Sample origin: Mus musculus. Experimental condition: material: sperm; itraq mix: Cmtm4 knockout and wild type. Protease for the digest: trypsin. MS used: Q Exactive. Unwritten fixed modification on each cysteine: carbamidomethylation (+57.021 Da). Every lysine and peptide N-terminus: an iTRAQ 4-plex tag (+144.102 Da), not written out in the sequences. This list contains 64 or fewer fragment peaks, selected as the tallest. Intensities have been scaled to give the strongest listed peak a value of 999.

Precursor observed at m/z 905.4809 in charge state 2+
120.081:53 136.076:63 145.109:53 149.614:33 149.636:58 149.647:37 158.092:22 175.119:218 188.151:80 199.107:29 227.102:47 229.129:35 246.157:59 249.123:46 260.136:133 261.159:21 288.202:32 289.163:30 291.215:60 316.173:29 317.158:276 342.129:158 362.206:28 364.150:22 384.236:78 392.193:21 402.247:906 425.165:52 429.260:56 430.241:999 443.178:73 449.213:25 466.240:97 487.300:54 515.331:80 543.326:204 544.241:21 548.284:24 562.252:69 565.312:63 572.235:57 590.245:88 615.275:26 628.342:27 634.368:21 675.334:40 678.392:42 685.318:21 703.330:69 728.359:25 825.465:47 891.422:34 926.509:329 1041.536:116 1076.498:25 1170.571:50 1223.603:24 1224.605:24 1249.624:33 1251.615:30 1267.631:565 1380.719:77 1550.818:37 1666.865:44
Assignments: 120.081 -> imm F | 136.076 -> imm Y | 145.109 -> tag ion | 158.092 -> y1-NH3 | 175.119 -> y1 | 199.107 -> int PE-CO | 227.102 -> int PE | 229.129 -> y2-NH3 | 246.157 -> y2 | 249.123 -> int TF | 260.136 -> b1 | 261.159 -> int FI | 289.163 -> a2 | 317.158 -> b2 | 342.129 -> int PED | 362.206 -> int TFI | 364.150 -> int DTF | 392.193 -> y3-NH3 | 402.247 -> a3 | 430.241 -> b3 | 443.178 -> int PEDT | 449.213 -> y4-NH3 | 466.240 -> y4 | 515.331 -> a4 | 543.326 -> b4 | 548.284 -> y5-NH3 | 565.312 -> y5 | 590.245 -> int PEDTF | 678.392 -> y6 | 703.330 -> int PEDTFI | 825.465 -> y7 | 926.509 -> y8 | 1041.536 -> y9 | 1170.571 -> y10 | 1249.624 -> y11-H2O | 1267.631 -> y11 | 1380.719 -> y12 | 1550.818 -> y14
Assignment: DGLLPEDTFIVGYAR
Probability: 99%
Formula: C80[13C]3H128N19[15N]O25
Calculated monoisotopic mass: 1808.9430 Da
Share of listed intensity explained: 83%
Species: Mus musculus
Order not shown by the fragments: G12-Y13